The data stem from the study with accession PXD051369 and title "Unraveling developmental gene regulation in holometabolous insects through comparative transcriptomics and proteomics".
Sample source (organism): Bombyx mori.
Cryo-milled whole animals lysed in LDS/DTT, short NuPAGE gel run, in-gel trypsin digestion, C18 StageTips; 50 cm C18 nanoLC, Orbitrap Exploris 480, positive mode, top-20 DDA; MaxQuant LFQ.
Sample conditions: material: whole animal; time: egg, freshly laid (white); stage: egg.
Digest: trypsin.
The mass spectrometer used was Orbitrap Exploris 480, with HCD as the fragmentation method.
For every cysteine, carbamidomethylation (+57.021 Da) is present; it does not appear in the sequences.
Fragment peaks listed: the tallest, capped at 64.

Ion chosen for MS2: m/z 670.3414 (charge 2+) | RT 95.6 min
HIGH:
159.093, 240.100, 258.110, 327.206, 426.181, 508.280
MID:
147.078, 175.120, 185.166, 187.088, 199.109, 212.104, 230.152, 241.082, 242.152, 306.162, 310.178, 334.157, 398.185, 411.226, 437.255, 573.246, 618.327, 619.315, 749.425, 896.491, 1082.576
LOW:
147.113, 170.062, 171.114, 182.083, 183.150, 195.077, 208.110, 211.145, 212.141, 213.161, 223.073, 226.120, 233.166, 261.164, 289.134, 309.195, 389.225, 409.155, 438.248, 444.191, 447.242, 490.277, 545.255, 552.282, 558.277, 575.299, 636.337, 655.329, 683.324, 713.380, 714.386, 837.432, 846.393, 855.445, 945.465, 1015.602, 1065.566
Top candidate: EQWFLQPTKY
Probability correct: 99%
Modifications: none | Formula: C65H90N14O17 | Theoretical neutral mass: 1338.6608 Da | Error: +5.5 ppm | Share of listed intensity explained: 74% | Cleavages seen: 8 of 9 | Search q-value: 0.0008 | Observed mass: 1338.668 Da | Specificity: one end was not made by the enzyme
Matched peaks: y1 (182.083), y2 (310.178), y3 (411.226), y4 (508.280), y5 (636.337), y6 (749.425), y7 (896.491), y8 (1082.576), b2 (258.110), b3 (444.191), y5-H2O (618.327), y5-NH3 (619.315), b2-H2O (240.100), b2-NH3 (241.082), b3-H2O (426.181), b4-H2O (573.246), PT-CO internal (171.114), PT internal (199.109), TK-H2O internal (212.141), QP internal (226.120), TK internal (230.152), FL-CO internal (233.166), LQ internal (242.152), FL internal (261.164), WF-CO internal (306.162), PTK-H2O internal (309.195), PTK internal (327.206), WF internal (334.157), WFL internal (447.242), QWFL internal (575.299), imm. W (159.093)